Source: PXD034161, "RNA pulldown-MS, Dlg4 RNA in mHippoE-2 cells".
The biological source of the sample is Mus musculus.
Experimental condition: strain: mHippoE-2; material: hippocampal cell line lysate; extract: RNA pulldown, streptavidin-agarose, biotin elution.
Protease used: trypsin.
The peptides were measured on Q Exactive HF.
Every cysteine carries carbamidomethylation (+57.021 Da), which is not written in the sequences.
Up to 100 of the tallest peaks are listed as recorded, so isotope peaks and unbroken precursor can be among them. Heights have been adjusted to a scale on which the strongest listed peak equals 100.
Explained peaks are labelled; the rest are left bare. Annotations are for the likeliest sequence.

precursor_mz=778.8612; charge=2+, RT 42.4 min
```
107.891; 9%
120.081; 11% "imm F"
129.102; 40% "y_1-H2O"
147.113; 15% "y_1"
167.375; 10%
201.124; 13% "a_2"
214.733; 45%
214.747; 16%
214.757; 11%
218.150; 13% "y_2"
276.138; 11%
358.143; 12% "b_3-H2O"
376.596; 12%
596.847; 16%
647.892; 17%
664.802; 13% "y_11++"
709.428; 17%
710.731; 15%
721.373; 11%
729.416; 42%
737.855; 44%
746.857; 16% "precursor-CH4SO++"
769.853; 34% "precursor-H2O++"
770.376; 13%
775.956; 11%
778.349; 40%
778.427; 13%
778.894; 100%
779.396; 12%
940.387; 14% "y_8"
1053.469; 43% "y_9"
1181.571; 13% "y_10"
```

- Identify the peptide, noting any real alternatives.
  EVM(+15.99)KLDDDETFAK
Match confidence: 0.99
Other possibilities: nothing close